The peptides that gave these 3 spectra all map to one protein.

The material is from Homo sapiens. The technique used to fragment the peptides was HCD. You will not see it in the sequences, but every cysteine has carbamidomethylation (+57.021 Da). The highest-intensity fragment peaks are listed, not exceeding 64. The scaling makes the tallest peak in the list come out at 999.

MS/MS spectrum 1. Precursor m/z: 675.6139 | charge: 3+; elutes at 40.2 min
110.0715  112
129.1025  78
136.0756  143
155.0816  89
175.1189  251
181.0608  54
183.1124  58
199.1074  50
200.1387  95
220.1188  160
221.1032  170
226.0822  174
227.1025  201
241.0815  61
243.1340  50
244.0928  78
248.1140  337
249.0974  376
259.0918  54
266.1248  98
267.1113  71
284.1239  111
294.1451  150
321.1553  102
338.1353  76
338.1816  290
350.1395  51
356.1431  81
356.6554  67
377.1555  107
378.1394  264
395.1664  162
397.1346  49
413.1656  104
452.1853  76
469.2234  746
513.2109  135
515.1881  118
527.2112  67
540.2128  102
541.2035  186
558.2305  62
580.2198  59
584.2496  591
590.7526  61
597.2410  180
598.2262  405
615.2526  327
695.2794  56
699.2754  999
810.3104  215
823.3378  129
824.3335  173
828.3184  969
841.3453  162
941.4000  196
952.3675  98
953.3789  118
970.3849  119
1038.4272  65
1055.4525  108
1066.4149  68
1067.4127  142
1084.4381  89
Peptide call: QHEYGPEENLEDDMYR [near certain, 99%]
Interpreted peaks: 110.0715 Imm-H | 136.0756 Imm-Y | 155.0816 internal-GP | 175.1189 y1 | 199.1074 internal-PE-CO | 226.0822 internal-EN-H2O | 227.1025 internal-PE | 241.0815 internal-EE-H2O | 243.1340 internal-LE | 244.0928 internal-EN | 248.1140 b2-H2O | 249.0974 b2-NH3 | 259.0918 internal-EE | 266.1248 b2 | 284.1239 internal-GPE | 321.1553 y2-NH3 | 338.1353 internal-PEE-H2O | 338.1816 y2 | 350.1395 y5++ | 356.1431 internal-PEE | 356.6554 b6++ | 377.1555 b3-H2O | 378.1394 b3-NH3 | 395.1664 b3 | 413.1656 internal-GPEE | 469.2234 y3 | 541.2035 b4-NH3 | 558.2305 b4 | 584.2496 y4 | 590.7526 b10-NH3++ | 597.2410 b5-H2O | 598.2262 b5-NH3 | 615.2526 b5 | 695.2794 b6-NH3 | 699.2754 y5 | 810.3104 y6-H2O | 823.3378 b7-H2O | 828.3184 y6 | 841.3453 b7 | 941.4000 y7 | 970.3849 b8 | 1038.4272 y8-NH3 | 1055.4525 y8 | 1066.4149 b9-H2O | 1067.4127 b9-NH3 | 1084.4381 b9

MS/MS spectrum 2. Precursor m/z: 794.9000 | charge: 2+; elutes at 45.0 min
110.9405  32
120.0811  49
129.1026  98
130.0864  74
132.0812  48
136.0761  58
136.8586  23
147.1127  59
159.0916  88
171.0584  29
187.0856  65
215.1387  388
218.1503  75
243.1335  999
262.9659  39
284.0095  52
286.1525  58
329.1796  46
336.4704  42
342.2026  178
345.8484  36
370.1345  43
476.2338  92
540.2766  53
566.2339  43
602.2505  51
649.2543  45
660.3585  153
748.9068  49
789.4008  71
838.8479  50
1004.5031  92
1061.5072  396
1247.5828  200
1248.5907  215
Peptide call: LEVWGSQEALEEAK [near certain, 99%]
Interpreted peaks: 129.1026 y1-H2O | 130.0864 y1-NH3 | 147.1127 y1 | 159.0916 Imm-W | 215.1387 a2 | 218.1503 y2 | 243.1335 b2 | 286.1525 internal-VW | 329.1796 y3-H2O | 342.2026 b3 | 476.2338 y4 | 660.3585 y6 | 789.4008 y7 | 1004.5031 y9 | 1061.5072 y10 | 1247.5828 y11 | 1248.5907 y11 isotope

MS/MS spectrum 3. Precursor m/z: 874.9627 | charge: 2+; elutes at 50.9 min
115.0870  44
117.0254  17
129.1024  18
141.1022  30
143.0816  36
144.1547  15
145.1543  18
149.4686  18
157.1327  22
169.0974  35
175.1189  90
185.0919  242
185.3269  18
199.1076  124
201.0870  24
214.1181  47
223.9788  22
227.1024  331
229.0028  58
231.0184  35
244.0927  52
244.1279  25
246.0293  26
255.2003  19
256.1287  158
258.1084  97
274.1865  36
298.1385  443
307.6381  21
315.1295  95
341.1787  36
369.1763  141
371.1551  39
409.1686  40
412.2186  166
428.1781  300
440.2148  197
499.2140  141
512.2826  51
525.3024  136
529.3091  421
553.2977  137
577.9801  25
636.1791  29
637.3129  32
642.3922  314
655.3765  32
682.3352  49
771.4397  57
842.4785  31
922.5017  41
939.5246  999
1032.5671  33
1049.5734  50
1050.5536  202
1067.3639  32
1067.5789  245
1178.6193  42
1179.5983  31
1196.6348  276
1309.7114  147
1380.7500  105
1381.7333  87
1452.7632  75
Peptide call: PEAAALEQPAELPASVR [near certain, 99%]
Interpreted peaks: 115.0870 internal-AA-CO | 141.1022 internal-PA-CO | 143.0816 internal-AA | 169.0974 internal-PA | 175.1189 y1 | 199.1076 a2 | 201.0870 internal-EA | 214.1181 internal-AAA | 227.1024 b2 | 256.1287 internal-PAS | 258.1084 internal-EQ | 274.1865 y2 | 298.1385 b3 | 341.1787 a4 | 369.1763 b4 | 412.2186 a5 | 440.2148 b5 | 512.2826 y5-NH3 | 525.3024 a6 | 529.3091 y5 | 553.2977 b6 | 642.3922 y6 | 682.3352 b7 | 771.4397 y7 | 842.4785 y8 | 922.5017 y9-NH3 | 939.5246 y9 | 1049.5734 y10-H2O | 1050.5536 y10-NH3 | 1067.5789 y10 | 1178.6193 y11-H2O | 1179.5983 y11-NH3 | 1196.6348 y11 | 1309.7114 y12 | 1380.7500 y13

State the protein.
DNA repair protein complementing XP-A cells (XPA, P23025).

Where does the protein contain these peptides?
PEAAALEQPAELPASVR (9-25), LEVWGSQEALEEAK (191-204), QHEYGPEENLEDDMYR (243-258).

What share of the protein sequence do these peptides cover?
Coverage = 47/273 residues = 17%.